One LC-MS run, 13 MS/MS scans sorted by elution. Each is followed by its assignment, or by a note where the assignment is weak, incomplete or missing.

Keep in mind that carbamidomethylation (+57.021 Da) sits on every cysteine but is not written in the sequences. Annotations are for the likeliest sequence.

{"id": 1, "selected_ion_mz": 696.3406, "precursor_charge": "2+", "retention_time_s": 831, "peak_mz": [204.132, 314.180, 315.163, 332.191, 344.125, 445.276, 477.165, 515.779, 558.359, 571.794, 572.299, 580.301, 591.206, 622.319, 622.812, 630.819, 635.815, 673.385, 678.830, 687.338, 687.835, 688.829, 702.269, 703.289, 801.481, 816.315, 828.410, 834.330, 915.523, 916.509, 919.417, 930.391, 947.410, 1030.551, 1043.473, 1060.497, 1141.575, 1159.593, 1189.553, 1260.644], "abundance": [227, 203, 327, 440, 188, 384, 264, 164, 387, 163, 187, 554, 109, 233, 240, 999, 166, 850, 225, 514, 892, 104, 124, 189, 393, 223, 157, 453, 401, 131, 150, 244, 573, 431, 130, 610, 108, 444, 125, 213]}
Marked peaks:
| m/z | ion |
|---|---|
| 630.819 | y11 2+ |
| 687.835 | prec-NH3 2+ |
| 673.385 | y6 |
| 1060.497 | b9 |
| 947.410 | b8 |
| 580.301 | y10 2+ |
| 687.338 | prec-H2O 2+ |
| 834.330 | b7 |
| 1159.593 | y10 |
| 332.191 | y3 |
| 1030.551 | y9 |
| 915.523 | y8 |
| 801.481 | y7 |
| 558.359 | y5 |
| 445.276 | y4 |
| 315.163 | y3-NH3 |
| 477.165 | b4 |
| 930.391 | b8-NH3 |
| 204.132 | y2 |
| 816.315 | b7-H2O |
| 1260.644 | y11 |
| 314.180 | y3-H2O |
| 344.125 | b3-H2O |
| 515.779 | y9 2+ |
| 919.417 | a8 |
| 1043.473 | b9-NH3 |
| 702.269 | b6-NH3 |
| 591.206 | b5 |
| 1141.575 | y10-H2O |
Peptide call: MTEDNKDLIQGK
Confidence: 99%
PTMs: none; Share of listed intensity explained: 85%; Observed mass: 1390.667 Da; Peptide ends: one end was not made by the enzyme

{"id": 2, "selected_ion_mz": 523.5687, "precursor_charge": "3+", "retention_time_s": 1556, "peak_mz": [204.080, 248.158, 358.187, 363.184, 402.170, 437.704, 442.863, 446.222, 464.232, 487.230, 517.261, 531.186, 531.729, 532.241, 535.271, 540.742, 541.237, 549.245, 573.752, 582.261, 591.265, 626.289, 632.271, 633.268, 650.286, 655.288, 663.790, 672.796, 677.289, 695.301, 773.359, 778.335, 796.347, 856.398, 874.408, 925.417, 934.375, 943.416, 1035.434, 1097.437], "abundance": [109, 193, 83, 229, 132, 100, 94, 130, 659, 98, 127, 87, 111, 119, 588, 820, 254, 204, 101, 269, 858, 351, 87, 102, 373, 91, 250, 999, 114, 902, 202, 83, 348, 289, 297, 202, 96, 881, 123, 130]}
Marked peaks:
| m/z | ion |
|---|---|
| 672.796 | y11 2+ |
| 695.301 | y6 |
| 943.416 | y8 |
| 591.265 | y10 2+ |
| 540.742 | y9 2+ |
| 464.232 | y4 |
| 535.271 | y5 |
| 626.289 | b5 |
| 796.347 | y7 |
| 874.408 | b7 |
| 856.398 | b7-H2O |
| 582.261 | y10-H2O 2+ |
| 663.790 | y11-H2O 2+ |
| 363.184 | y3 |
| 549.245 | internal-YTHF |
| 925.417 | y8-H2O |
| 773.359 | b6 |
| 248.158 | y2 |
| 446.222 | y4-H2O |
| 517.261 | y5-H2O |
| 677.289 | y6-H2O |
| 531.729 | y9-H2O 2+ |
| 437.704 | b7 2+ |
| 487.230 | internal-THFT |
| 778.335 | y7-H2O |
Peptide call: [Glu->pyro-Glu]-EIYTHFTCATDTK
Confidence: 70%
Observed mass: 1567.684 Da

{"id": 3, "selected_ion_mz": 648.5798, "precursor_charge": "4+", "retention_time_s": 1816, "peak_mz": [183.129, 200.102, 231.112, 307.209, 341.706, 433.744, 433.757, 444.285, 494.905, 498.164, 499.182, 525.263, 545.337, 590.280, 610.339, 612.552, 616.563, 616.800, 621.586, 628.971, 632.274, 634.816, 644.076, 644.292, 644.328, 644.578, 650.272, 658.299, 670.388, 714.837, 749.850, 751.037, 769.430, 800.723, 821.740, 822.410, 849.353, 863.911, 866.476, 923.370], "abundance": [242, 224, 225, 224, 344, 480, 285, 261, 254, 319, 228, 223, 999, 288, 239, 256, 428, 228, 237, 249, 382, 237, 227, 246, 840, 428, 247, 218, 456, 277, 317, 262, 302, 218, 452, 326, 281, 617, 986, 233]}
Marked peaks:
| m/z | ion |
|---|---|
| 545.337 | y5 |
| 866.476 | y8 |
| 644.328 | prec-NH3 4+ |
| 433.744 | y8 2+ |
| 644.578 | prec-NH3 4+ isotope |
| 341.706 | y6 2+ |
| 749.850 | b12 2+ |
| 769.430 | y7 |
| 444.285 | y4 |
| 644.076 | prec-H2O 4+ |
Peptide call: K[Acetyl]PVDEYKDCHLAQVPSHTVVAR
Confidence: 20%
Close rivals: KPVDEYK[Acetyl]DCHLAQVPSHTVVAR (prob. 15%)
The fragments leave the site open.
Observed mass: 2590.290 Da

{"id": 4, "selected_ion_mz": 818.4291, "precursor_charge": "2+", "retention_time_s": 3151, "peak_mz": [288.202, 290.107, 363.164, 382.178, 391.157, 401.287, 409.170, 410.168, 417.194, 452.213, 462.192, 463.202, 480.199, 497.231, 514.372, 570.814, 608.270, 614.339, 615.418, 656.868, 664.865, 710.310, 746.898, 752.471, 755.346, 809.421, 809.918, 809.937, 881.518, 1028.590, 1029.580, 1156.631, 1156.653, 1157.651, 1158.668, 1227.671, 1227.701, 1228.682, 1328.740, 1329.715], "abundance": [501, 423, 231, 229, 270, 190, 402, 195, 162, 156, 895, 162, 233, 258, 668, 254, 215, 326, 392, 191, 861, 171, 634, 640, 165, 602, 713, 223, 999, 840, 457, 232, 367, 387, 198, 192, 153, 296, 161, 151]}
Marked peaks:
| m/z | ion |
|---|---|
| 881.518 | y7 |
| 462.192 | b5-H2O |
| 664.865 | y11 2+ |
| 1028.590 | y8 |
| 809.918 | prec-NH3 2+ |
| 514.372 | y4 |
| 752.471 | y6 |
| 809.421 | prec-H2O 2+ |
| 288.202 | y2 |
| 409.170 | b4 |
| 615.418 | y5 |
| 1157.651 | y9 isotope |
| 1156.653 | y9 |
| 614.339 | y10 2+ |
| 391.157 | b4-H2O |
| 480.199 | b5 |
| 608.270 | b6 |
| 1227.671 | y10 |
| 401.287 | y3 |
| 755.346 | b7 |
| 1328.740 | y11 |
| 452.213 | a5 |
Peptide call: GSYTAQFEHTILLR
Confidence: 99%
PTMs: none; Share of listed intensity explained: 69%; Observed mass: 1634.844 Da

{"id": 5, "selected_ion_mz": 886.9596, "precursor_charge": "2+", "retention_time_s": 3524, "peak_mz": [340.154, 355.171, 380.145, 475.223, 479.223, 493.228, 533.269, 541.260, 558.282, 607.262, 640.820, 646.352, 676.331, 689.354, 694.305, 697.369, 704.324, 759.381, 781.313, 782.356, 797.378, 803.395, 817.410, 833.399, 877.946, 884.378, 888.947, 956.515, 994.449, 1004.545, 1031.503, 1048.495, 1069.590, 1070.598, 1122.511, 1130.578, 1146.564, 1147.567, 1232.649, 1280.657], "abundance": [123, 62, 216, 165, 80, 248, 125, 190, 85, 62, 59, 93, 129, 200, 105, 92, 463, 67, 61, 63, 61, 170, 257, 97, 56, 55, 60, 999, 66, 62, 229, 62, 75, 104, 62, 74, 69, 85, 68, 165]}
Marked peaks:
| m/z | ion |
|---|---|
| 956.515 | y8 |
| 704.324 | b6 |
| 817.410 | b7 |
| 541.260 | b5 |
| 676.331 | a6 |
| 1069.590 | y9 |
| 1232.649 | y10 |
| 877.946 | prec-H2O 2+ |
Peptide call: [Delta:H(2)C(2)]-IAQSDYIPTQQDVLR
Confidence: 35%
Observed mass: 1771.905 Da

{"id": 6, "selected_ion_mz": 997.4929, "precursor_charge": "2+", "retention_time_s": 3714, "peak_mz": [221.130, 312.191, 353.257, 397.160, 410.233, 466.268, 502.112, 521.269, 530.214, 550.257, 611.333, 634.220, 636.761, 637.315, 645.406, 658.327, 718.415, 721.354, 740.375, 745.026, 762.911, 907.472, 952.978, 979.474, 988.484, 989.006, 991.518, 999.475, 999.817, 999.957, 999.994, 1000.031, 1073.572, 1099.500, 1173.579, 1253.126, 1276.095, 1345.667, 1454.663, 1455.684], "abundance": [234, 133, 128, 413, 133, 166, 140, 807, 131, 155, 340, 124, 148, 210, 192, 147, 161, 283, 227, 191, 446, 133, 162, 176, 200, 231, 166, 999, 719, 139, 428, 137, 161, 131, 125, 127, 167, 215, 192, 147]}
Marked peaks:
| m/z | ion |
|---|---|
| 521.269 | y5 |
| 611.333 | b6 |
| 721.354 | y7 |
| 740.375 | b7 |
| 988.484 | prec-H2O 2+ |
| 1454.663 | y14 |
| 1455.684 | b14-H2O |
| 312.191 | b3 |
Peptide call: PLTEVAEGVFETEAPGGYK
Confidence: 60%
Observed mass: 1992.971 Da

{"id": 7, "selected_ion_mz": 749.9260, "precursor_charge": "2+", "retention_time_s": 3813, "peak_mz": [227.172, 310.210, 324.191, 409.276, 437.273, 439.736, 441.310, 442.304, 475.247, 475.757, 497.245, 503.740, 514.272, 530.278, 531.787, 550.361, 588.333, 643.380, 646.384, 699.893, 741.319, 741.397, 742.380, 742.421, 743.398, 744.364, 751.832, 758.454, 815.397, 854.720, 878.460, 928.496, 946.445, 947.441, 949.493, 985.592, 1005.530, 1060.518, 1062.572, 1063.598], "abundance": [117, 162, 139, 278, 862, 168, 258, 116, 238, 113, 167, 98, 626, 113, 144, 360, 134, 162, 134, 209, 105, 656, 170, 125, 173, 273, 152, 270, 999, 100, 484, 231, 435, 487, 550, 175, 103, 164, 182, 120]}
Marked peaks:
| m/z | ion |
|---|---|
| 437.273 | b4 |
| 741.397 | y6 |
| 514.272 | y4 |
| 949.493 | y8 |
| 878.460 | y7 |
| 550.361 | b5 |
| 758.454 | b7 |
| 475.247 | y8 2+ |
| 1062.572 | y9 |
| 985.592 | b9 |
| 439.736 | y7 2+ |
| 497.245 | y4-NH3 |
| 531.787 | y9 2+ |
| 324.191 | b3 |
| 588.333 | y10 2+ |
Peptide call: [Glu->pyro-Glu]-EVLLLAHNLPQNR
Confidence: 70%
Observed mass: 1497.837 Da

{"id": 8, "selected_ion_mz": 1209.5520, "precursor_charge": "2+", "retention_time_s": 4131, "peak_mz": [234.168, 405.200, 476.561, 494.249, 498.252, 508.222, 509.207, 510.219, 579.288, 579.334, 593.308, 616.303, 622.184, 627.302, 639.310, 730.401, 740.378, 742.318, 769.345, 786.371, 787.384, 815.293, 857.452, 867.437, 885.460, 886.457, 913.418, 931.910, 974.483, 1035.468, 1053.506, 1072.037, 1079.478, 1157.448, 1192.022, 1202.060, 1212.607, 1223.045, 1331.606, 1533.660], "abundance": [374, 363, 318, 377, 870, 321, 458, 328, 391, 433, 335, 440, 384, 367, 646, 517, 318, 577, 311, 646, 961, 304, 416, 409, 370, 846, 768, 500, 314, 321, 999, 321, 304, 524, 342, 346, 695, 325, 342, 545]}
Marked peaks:
| m/z | ion |
|---|---|
| 1053.506 | y9 |
| 498.252 | y4 |
| 639.310 | b5 |
| 786.371 | b6 |
| 742.318 | y6 |
| 1533.660 | y13 |
| 857.452 | a7 |
| 867.437 | b7-H2O |
| 885.460 | b7 |
| 1331.606 | y11 |
| 769.345 | b6-NH3 |
| 1079.478 | y18 2+ |
Peptide call: FIQSYFVSDYDPTIEDSYTK
Confidence: 90%
PTMs: none; Share of listed intensity explained: 34%; Observed mass: 2417.089 Da; Peptide ends: one end was not made by the enzyme

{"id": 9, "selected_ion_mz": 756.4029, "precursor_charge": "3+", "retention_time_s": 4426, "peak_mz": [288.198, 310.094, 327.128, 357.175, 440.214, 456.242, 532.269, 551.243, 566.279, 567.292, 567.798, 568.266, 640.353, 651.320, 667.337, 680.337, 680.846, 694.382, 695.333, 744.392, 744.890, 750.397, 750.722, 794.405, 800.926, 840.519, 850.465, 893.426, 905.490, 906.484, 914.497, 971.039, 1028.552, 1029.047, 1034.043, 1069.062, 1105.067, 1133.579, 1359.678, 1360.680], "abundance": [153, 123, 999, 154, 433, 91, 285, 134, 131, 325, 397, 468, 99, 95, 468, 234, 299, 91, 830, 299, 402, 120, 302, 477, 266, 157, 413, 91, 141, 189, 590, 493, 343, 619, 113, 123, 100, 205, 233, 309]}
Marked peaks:
| m/z | ion |
|---|---|
| 327.128 | b3 |
| 695.333 | y5 |
| 1029.047 | y17 2+ isotope |
| 914.497 | y15 2+ |
| 971.039 | y16 2+ |
| 794.405 | y6 |
| 568.266 | b5 |
| 667.337 | b6 |
| 440.214 | b4 |
| 850.465 | y14 2+ |
| 744.890 | y12 2+ isotope |
| 567.798 | y9 2+ isotope |
| 1028.552 | y17 2+ |
| 567.292 | y9 2+ |
| 1360.680 | y11 isotope |
| 750.722 | prec-NH3 3+ |
| 680.846 | b12 2+ |
| 744.392 | y12 2+ |
| 532.269 | y4 |
| 800.926 | y13 2+ |
| 680.337 | y11 2+ |
| 1359.678 | y11 |
| 1133.579 | y9 |
| 357.175 | internal-DLQ |
| 288.198 | y2 |
| 905.490 | y15-H2O 2+ |
| 551.243 | b5-NH3 |
| 566.279 | internal-PEPEL |
| 750.397 | prec-H2O 3+ |
| 456.242 | internal-DLQV |
Peptide call: [Delta:H(2)C(2)]-NADLQVLKPEPELVYEDLR
Confidence: 80%
Observed mass: 2266.187 Da

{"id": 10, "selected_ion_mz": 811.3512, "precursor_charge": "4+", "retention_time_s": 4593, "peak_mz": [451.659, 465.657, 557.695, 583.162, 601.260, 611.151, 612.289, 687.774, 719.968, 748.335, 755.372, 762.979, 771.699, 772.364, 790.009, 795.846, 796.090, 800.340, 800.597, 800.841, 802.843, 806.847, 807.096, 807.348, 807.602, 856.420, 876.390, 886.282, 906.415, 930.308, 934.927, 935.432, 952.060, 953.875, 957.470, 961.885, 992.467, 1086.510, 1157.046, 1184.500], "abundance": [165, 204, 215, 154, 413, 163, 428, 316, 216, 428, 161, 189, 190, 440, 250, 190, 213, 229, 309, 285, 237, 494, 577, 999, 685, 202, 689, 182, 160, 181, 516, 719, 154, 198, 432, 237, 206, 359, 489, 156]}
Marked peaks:
| m/z | ion |
|---|---|
| 807.348 | prec-NH3 4+ isotope |
| 876.390 | b7 |
| 807.602 | prec-NH3 4+ 2nd isotope |
| 807.096 | prec-NH3 4+ |
| 806.847 | prec-H2O 4+ |
| 957.470 | y8 |
| 612.289 | y10 2+ |
| 748.335 | b6 |
| 601.260 | b5 |
| 1086.510 | y9 |
| 856.420 | y7 |
| 755.372 | y6 |
Peptide call: CPETLFQPSFIGM[Oxidation]ESAGIHETTYNSIMK, carrying a calcium ion in place of two protons (+37.947 Da) at an undetermined site
Confidence: 40%
Observed mass: 3241.376 Da

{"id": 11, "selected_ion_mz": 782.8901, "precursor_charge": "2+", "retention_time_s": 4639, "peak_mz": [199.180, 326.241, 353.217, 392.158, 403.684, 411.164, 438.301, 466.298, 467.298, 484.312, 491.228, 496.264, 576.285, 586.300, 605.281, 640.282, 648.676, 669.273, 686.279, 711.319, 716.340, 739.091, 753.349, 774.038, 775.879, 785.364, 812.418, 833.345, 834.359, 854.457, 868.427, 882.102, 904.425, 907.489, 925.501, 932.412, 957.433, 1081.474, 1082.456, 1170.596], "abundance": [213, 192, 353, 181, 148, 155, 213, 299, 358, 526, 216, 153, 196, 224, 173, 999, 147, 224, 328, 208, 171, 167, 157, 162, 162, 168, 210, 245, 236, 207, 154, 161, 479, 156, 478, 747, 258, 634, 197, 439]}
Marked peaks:
| m/z | ion |
|---|---|
| 640.282 | y5 |
| 1081.474 | y10 |
| 484.312 | b5 |
| 925.501 | b10 |
| 466.298 | b5-H2O |
| 491.228 | internal-PM[Oxidation]FV |
| 711.319 | y6 |
| 854.457 | b9 |
| 576.285 | y5-CH4SO |
| 326.241 | b3 |
| 907.489 | b10-H2O |
Peptide call: VIISAPSADAPM[Oxidation]FVM
Confidence: 75%
Observed mass: 1563.766 Da

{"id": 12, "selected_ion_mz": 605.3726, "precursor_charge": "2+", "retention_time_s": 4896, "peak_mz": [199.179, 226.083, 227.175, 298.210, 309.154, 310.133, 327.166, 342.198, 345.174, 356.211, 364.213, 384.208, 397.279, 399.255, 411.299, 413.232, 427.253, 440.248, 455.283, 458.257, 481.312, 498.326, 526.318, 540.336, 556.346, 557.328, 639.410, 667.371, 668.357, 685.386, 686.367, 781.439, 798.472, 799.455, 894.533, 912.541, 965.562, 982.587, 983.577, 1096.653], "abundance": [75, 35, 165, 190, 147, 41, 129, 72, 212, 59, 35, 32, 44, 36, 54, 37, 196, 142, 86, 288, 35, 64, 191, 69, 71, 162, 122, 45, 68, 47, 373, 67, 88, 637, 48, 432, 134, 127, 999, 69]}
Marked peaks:
| m/z | ion |
|---|---|
| 983.577 | y9 |
| 799.455 | y7 |
| 912.541 | y8 |
| 686.367 | y6 |
| 458.257 | y4 |
| 345.174 | y3 |
| 427.253 | internal-ALLE |
| 298.210 | b3 |
| 227.175 | b2 |
| 557.328 | y5 |
| 440.248 | y4-H2O |
| 965.562 | y9-H2O |
| 327.166 | y3-H2O |
| 455.283 | internal-LLEV |
| 199.179 | a2 |
| 1096.653 | y10 |
| 668.357 | y6-H2O |
| 781.439 | y7-H2O |
| 411.299 | b4 |
| 894.533 | y8-H2O |
Peptide call: LIALLEVLSQ[Ammonia-loss]K
Confidence: 75%
Observed mass: 1208.731 Da

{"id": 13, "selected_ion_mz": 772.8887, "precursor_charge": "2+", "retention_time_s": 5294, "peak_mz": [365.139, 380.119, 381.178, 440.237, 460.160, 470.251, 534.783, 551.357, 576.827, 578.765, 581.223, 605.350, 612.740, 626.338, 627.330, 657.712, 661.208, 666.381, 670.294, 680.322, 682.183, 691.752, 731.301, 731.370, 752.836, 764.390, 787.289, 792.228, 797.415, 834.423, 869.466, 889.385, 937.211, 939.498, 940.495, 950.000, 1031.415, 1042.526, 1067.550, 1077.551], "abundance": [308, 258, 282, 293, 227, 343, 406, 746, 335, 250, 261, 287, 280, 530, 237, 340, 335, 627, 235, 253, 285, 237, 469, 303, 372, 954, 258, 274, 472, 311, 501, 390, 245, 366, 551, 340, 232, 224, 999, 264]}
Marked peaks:
| m/z | ion |
|---|---|
| 1067.550 | b10 |
| 764.390 | prec-NH3 2+ |
| 551.357 | b5 |
| 666.381 | b6 |
| 797.415 | b7 |
| 939.498 | b9 |
Peptide call: LPQLVDMAAQIASGM
Confidence: 75%
Observed mass: 1543.763 Da

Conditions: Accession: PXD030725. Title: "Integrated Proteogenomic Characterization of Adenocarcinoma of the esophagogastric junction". The sample was obtained from Homo sapiens. Sample details: material: esophagogastric junction tissue. Proteolysis: trypsin. The experiment used autoflex as its mass spectrometer.